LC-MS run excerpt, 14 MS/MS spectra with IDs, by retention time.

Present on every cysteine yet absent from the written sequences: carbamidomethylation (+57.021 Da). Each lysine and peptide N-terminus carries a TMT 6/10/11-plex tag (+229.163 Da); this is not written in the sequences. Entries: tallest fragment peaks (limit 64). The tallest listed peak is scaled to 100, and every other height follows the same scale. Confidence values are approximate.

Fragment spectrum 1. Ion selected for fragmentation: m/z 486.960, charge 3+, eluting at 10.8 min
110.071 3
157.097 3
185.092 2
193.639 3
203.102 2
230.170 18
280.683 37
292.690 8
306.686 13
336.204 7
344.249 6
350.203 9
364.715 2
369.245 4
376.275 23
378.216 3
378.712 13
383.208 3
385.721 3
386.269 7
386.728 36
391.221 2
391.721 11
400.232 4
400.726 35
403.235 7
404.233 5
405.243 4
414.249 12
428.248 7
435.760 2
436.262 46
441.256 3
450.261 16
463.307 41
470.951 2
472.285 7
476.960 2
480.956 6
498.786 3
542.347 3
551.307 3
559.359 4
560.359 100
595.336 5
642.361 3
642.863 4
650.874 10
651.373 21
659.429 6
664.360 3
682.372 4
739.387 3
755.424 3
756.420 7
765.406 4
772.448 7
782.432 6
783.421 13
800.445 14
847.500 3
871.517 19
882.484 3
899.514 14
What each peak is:
y3	560.359
y2	463.307
y3++	280.683
b5++	400.726
y1	376.275
a6	871.517
intact tag	230.170
b6++	450.261
b6	899.514
b5	800.445
b3++	306.686
b5-NH3	783.421
b5-H2O++	391.721
b4++	350.203
a5	772.448
b1	386.269
p-H2O+++	480.956
b5-H2O	782.432
y4	659.429
b3-NH3	595.336
b4-NH3	682.372
b6-NH3	882.484
y3-H2O	542.347
b7++	498.786
PS-CO internal	157.097
b1++	193.639
y6	847.500
b6-H2O++	441.256
PS internal	185.092
Ranked matches:
  RPESTVPSK (high, 99%)

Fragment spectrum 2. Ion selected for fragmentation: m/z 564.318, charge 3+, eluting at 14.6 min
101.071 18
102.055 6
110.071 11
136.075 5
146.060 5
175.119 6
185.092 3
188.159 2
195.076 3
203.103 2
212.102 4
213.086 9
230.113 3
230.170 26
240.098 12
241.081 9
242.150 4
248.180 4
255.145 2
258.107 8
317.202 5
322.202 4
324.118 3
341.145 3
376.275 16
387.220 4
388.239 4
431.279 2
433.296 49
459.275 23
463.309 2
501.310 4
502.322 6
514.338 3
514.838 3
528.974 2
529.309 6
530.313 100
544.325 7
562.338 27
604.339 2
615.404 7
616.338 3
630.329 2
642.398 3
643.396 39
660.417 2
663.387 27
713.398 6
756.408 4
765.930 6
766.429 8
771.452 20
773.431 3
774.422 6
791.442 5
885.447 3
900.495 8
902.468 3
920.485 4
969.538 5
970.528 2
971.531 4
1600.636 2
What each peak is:
b4	530.313
y2	433.296
b5	643.396
y3	562.338
y4	663.387
intact tag	230.170
b3	459.275
b6	771.452
imm. Q	101.071
y1	376.275
QE-H2O internal	240.098
QE internal	258.107
b7	900.495
a5	615.404
y3-H2O	544.325
imm. E	102.055
y5-NH3	774.422
y5	791.442
b1	317.202
b2	388.239
IQ internal	242.150
QT-H2O internal	212.102
y5-H2O++	387.220
y6	920.485
QT internal	230.113
y5-H2O	773.431
y6-H2O	902.468
a3	431.279
Ranked matches:
  SAAAIQEQTEGK (high, 99%)

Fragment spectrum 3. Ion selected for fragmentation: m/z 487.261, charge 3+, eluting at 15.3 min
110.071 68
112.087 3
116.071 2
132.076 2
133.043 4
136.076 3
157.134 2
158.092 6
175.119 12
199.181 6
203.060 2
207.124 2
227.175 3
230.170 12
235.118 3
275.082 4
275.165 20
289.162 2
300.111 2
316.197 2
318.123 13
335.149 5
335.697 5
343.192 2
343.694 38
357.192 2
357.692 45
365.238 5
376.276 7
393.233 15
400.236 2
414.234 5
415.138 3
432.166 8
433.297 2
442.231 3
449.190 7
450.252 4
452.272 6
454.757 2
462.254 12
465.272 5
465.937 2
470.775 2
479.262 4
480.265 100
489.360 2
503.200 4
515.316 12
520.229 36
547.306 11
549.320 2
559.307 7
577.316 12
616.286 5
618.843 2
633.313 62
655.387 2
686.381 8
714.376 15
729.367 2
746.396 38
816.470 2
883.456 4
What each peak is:
b2	480.265
imm. H	110.071
y5	633.313
b4++	357.692
y6	746.396
y4	520.229
b1	393.233
b4	714.376
y2-NH3	318.123
b3	577.316
intact tag	230.170
b2-H2O	462.254
y1	175.119
a4	686.381
y3-NH3	432.166
y3	449.190
b3-H2O	559.307
y1-NH3	158.092
a2	452.272
LL-CO internal	199.181
y2	335.149
b5++	414.234
a1	365.238
y5-NH3	616.286
imm. C(cam)	133.043
NC internal	275.082
y7	883.456
y4-NH3	503.200
PH internal	235.118
LL internal	227.175
imm. R-NH3	112.087
y7++	442.231
imm. Y	136.076
b6++	470.775
y6-NH3	729.367
a3	549.320
PH-CO internal	207.124
Ranked matches:
  YSPHLLANCR (high, 99%)

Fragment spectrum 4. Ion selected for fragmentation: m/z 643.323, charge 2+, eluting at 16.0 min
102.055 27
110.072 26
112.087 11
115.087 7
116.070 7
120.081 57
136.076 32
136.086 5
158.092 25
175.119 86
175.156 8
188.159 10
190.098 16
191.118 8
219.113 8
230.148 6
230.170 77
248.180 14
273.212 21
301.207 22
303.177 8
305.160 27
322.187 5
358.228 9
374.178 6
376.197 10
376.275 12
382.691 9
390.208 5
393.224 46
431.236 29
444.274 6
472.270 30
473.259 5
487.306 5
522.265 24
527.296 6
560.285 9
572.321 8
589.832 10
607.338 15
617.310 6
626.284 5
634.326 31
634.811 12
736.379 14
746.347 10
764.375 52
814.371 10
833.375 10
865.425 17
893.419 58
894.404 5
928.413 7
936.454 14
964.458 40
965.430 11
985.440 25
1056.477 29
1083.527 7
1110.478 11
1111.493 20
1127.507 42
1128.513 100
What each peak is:
y1	175.119
intact tag	230.170
b6	893.419
imm. F	120.081
b5	764.375
y3	393.224
b7	964.458
imm. Y	136.076
b3	472.270
imm. E	102.055
y2-NH3	305.160
y8	985.440
y1-NH3	158.092
y4	522.265
b1	301.207
a1	273.212
a6	865.425
a7	936.454
a5	736.379
p-NH3++	634.811
imm. R-NH3	112.087
y6	814.371
y3-NH3	376.197
b2	358.228
AF internal	219.113
AF-CO internal	191.118
y7	928.413
a3	444.274
y2	322.187
Ranked matches:
  AGNYEEAFR (high, 99%)

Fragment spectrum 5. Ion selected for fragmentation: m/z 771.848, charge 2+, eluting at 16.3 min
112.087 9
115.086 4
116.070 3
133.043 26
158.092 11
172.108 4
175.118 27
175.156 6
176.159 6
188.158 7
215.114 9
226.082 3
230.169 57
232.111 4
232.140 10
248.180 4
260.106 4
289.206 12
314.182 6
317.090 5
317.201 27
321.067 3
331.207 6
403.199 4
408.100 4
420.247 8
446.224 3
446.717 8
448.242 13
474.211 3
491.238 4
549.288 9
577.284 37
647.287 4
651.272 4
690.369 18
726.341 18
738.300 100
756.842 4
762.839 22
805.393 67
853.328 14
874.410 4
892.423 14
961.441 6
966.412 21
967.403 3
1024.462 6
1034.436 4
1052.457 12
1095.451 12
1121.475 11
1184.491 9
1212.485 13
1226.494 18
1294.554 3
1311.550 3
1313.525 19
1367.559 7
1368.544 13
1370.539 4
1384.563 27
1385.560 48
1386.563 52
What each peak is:
y6	738.300
b5	805.393
intact tag	230.169
b3	577.284
y1	175.118
b1	317.201
imm. C(cam)	133.043
p-H2O++	762.839
y8	966.412
y10	1226.494
b4	690.369
y7	853.328
b6	892.423
b2	448.242
b8	1212.485
y9	1095.451
a1	289.206
b7	1052.457
y1-NH3	158.092
y2	232.140
imm. R-NH3	112.087
a8	1184.491
y2-NH3	215.114
a3	549.288
a2	420.247
y3-NH3	314.182
a7	1024.462
y3	331.207
CV-CO internal	232.111
SCC internal	408.100
b6-H2O	874.410
y5	651.272
y4	491.238
b7-H2O	1034.436
CV internal	260.106
y4-NH3	474.211
CC internal	321.067
b9	1311.550
Ranked matches:
  SMELDSCCVGR (high, 99%)

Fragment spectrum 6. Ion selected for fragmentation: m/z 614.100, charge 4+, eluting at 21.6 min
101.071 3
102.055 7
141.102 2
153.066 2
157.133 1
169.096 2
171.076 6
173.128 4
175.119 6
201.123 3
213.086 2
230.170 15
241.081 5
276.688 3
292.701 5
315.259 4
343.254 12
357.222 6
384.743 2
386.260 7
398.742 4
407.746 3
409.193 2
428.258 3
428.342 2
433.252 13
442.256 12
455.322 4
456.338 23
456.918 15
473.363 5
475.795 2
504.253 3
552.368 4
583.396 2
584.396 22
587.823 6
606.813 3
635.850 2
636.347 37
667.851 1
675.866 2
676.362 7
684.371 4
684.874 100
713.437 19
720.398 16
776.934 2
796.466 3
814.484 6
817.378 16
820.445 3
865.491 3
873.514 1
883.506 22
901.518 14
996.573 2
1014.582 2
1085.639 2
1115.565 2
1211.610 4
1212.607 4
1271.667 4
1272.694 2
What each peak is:
y10++	684.874
y9++	636.347
b2	456.338
b6-H2O	883.506
b3	584.396
b4	713.437
y7	817.378
y11++	720.398
intact tag	230.170
y10+++	456.918
b6	901.518
b1	343.254
imm. E	102.055
y10-NH3++	676.362
y8++	587.823
b5	814.484
y1	175.119
PPK internal	552.368
SL-CO internal	173.128
a1	315.259
y4	504.253
y13++	820.445
PPKPSE internal	865.491
imm. Q	101.071
SL internal	201.123
AP-CO internal	141.102
AP internal	169.096
y10-H2O++	675.866
y12++	776.934
y7++	409.193
b8	1085.639
a2	428.342
Ranked matches:
  IIQETSLAPPKPSENNTR (high, 99%)

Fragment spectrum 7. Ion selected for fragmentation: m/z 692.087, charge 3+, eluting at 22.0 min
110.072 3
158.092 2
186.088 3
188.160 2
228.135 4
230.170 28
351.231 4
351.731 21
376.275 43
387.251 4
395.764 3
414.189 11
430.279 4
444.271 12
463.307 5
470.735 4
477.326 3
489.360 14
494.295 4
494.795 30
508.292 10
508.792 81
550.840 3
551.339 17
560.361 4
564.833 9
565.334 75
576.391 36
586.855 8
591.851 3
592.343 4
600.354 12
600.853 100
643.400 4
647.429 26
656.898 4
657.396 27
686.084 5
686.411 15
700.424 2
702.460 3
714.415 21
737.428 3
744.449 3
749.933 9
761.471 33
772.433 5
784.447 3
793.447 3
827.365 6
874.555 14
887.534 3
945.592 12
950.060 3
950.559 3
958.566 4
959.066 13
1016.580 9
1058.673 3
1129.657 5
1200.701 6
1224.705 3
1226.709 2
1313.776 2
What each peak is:
b7++	600.853
b5++	508.792
b6++	565.334
y1	376.275
y3	576.391
y5	761.471
intact tag	230.170
b8++	657.396
y4	647.429
b9++	714.415
b2++	351.731
p-NH3+++	686.411
y6	874.555
y2	489.360
b4++	444.271
y7	945.592
b10++	749.933
b5	1016.580
b7	1200.701
p-H2O+++	686.084
b6	1129.657
b7-NH3++	592.343
b3++	387.251
LN internal	228.135
b11-H2O++	784.447
AN internal	186.088
y8	1058.673
y5-NH3	744.449
b7-H2O++	591.851
b2	702.460
b4	887.534
b11++	793.447
AN-CO internal	158.092
b8	1313.776
Ranked matches:
  KDANELALNASIK (high, 99%)

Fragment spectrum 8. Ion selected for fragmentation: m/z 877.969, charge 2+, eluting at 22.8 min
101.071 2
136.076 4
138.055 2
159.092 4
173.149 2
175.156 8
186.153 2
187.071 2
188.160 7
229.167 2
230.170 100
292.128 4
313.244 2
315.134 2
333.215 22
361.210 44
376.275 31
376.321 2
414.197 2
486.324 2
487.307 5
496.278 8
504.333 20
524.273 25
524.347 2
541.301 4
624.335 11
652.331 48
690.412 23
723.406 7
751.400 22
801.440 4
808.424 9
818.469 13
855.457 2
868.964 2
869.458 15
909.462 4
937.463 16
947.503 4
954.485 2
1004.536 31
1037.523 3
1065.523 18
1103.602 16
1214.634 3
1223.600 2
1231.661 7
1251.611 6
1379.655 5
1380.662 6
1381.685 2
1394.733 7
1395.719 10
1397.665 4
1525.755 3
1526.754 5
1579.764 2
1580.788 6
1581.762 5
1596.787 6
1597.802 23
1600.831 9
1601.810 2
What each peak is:
intact tag	230.170
b3	652.331
b1	361.210
y6	1004.536
y1	376.275
b2	524.273
y3	690.412
b4	751.400
a1	333.215
y2	504.333
b7	1065.523
y7	1103.602
b6	937.463
p-NH3++	869.458
y4	818.469
a3	624.335
b5	808.424
a2	496.278
y9	1394.733
y8	1231.661
a4	723.406
b8	1251.611
b9 isotope	1380.662
b9	1379.655
y2-NH3	487.307
a6	909.462
YQ internal	292.128
imm. Y	136.076
y4-NH3	801.440
imm. W	159.092
a7	1037.523
y8-NH3	1214.634
imm. Q	101.071
GE internal	187.071
a8	1223.600
QVGE internal	414.197
p-H2O++	868.964
y2-H2O	486.324
Ranked matches:
  MYQVGEQWQK (high, 99%)

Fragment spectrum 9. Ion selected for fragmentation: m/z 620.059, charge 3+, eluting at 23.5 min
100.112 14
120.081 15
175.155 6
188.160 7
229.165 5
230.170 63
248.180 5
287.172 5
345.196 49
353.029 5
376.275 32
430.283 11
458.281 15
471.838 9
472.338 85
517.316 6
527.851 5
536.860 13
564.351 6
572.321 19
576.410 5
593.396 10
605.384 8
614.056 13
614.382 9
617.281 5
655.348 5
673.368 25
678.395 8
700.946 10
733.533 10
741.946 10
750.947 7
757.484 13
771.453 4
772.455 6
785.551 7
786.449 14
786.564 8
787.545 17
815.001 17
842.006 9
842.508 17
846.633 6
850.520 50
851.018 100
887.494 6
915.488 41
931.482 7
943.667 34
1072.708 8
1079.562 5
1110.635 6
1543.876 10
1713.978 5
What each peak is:
y4++	472.338
intact tag	230.170
b1	345.196
b6	915.488
y4	943.667
y1	376.275
b4	673.368
b3	572.321
b2	458.281
b5	786.449
y5++	536.860
p-H2O+++	614.056
y9++	757.484
a2	430.283
y6++	593.396
y2	733.533
y8++	700.946
b9++	741.946
p-NH3+++	614.382
y5	1072.708
a6	887.494
y5-H2O++	527.851
Ranked matches:
  DINTLEPLKK (high, 99%)

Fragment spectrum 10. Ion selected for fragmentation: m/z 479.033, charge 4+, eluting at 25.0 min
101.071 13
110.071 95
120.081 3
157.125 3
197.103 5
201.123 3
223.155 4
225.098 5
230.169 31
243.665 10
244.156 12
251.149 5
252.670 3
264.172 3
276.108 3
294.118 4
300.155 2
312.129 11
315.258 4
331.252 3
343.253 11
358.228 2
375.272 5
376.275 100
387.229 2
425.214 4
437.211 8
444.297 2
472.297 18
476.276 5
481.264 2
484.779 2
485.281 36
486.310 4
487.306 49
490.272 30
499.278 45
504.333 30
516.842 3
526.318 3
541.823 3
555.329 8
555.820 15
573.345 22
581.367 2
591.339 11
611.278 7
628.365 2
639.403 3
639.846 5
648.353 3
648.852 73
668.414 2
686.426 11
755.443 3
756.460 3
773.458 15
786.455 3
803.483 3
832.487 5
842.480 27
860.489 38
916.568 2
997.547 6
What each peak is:
y1	376.275
imm. H	110.071
b10++	648.852
y2-NH3	487.306
b7++	499.278
b6	860.489
intact tag	230.169
b7-H2O++	490.272
y2	504.333
b6-H2O	842.480
b3	573.345
b2	472.297
b8++	555.820
b5	773.458
imm. Q	101.071
y2-NH3++	244.156
SSH internal	312.129
b1	343.253
b9++	591.339
b4	686.426
b3-H2O	555.329
HIAD internal	437.211
b7	997.547
SH-CO internal	197.103
SH internal	225.098
b10-H2O++	639.846
HI internal	251.149
HI-CO internal	223.155
SSH-H2O internal	294.118
a1	315.258
LSSH internal	425.214
b5-H2O	755.443
y5-NH3	786.455
y5	803.483
LS internal	201.123
y2++	252.670
a2	444.297
y6	916.568
b4-H2O	668.414
IAD internal	300.155
Ranked matches:
  IETLSSHIADIQK (high, 99%)

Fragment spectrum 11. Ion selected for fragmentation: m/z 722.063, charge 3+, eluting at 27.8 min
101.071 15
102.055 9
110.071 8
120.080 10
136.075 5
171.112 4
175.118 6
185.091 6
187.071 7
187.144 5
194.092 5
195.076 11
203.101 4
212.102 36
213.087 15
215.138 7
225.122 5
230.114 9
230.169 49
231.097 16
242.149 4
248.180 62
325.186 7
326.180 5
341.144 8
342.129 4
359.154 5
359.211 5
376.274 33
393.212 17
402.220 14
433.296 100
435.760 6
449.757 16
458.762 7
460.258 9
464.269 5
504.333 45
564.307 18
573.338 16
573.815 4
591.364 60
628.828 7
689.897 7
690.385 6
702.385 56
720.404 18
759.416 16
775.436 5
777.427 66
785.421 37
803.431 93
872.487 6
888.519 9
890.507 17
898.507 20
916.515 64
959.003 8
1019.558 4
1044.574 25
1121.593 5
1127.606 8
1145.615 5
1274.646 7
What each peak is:
y2	433.296
b5	803.431
y6	777.427
b6	916.515
y4	591.364
b4	702.385
intact tag	230.169
y3	504.333
b5-H2O	785.421
QT-H2O internal	212.102
y1	376.274
b7	1044.574
b6-H2O	898.507
y5	720.404
y7	890.507
b3	573.338
y6-H2O	759.416
ET internal	231.097
ET-H2O internal	213.087
imm. Q	101.071
QT internal	230.114
a6	888.519
b2	460.258
imm. E	102.055
QTE-H2O internal	341.144
b8-H2O	1127.606
GE internal	187.071
TL internal	215.138
TL-CO internal	187.144
b1	359.211
b8	1145.615
a5	775.436
QTE internal	359.154
IQ internal	242.149
ET-CO internal	203.101
y8	1019.558
LG internal	171.112
Ranked matches:
  ETLETIQTELGESAGK (high, 99%)

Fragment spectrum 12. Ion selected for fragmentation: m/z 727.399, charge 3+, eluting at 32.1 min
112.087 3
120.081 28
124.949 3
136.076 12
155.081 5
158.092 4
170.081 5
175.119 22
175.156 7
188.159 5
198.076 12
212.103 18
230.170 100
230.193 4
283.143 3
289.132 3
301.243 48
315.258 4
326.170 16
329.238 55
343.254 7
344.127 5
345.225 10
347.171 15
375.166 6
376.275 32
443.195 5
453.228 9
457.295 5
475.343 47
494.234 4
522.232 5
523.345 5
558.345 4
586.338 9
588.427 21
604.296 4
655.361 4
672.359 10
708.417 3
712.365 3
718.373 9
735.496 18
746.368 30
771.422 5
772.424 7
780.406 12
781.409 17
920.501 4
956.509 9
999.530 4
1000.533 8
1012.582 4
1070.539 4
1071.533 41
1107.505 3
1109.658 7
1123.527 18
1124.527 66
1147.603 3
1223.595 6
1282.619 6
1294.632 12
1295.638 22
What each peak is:
intact tag	230.170
y2	475.343
b7	1071.533
y1	376.275
b4	746.368
imm. F	120.081
y3	588.427
PGG internal	212.103
y4	735.496
PLD internal	326.170
imm. Y	136.076
b3	586.338
a4	718.373
b6	956.509
b1	343.254
y8	1109.658
PGGY internal	375.166
b10	1282.619
b2	457.295
PGGYF internal	522.232
a3	558.345
a1	315.258
Ranked matches:
  LNECPLDPGGYFIVK (high, 99%)

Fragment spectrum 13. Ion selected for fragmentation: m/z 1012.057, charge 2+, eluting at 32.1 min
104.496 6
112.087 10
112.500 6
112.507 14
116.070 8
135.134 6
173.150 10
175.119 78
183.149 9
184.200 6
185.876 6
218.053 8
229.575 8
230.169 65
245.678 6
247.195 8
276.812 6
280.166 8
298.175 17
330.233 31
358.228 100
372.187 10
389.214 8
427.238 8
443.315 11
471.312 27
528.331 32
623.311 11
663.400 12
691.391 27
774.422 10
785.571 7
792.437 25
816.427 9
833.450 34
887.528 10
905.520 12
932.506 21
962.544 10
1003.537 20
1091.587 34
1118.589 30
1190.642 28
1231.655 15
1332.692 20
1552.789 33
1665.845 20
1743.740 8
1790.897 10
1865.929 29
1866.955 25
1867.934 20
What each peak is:
b1	358.228
y1	175.119
intact tag	230.169
b8	1091.587
y7	833.450
y14	1552.789
b3	528.331
a1	330.233
y10	1118.589
b9	1190.642
b4	691.391
b2	471.312
b5	792.437
y8	932.506
y12	1332.692
y15	1665.845
p-NH3++	1003.537
PIS internal	298.175
y11	1231.655
a4	663.400
b6	905.520
a2	443.315
y5	623.311
b7	962.544
imm. R-NH3	112.087
b5-H2O	774.422
y3-NH3	372.187
b6-H2O	887.528
y7-NH3	816.427
y3	389.214
PIS-H2O internal	280.166
Ranked matches:
  QLGYTIGEVPISFVDR (high, 99%)

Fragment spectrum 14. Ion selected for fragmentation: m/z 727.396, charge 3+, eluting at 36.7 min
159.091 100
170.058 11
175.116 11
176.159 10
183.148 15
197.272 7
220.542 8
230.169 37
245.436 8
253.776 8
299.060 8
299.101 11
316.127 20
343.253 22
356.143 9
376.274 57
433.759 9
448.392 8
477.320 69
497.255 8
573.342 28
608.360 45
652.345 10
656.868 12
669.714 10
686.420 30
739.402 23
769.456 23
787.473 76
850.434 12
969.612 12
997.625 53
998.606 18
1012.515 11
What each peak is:
imm. W	159.091
b5	787.473
y2	477.320
y1	376.274
y3	608.360
intact tag	230.169
b4	686.420
b3	573.342
b5-H2O	769.456
y4	739.402
b1	343.253
WE internal	316.127
y5-H2O	850.434
Ranked matches:
  ITEITPLWEEMMTK (high, 99%)

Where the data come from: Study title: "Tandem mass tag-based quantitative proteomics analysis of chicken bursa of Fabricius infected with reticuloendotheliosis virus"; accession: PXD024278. Source species: Gallus gallus. Recorded for this sample: strain: specific-pathogen-free chicken; material: bursa of Fabricius; fraction: 5. Proteolytic enzyme: trypsin. Precursors were fragmented using HCD; instrument: Q Exactive Plus.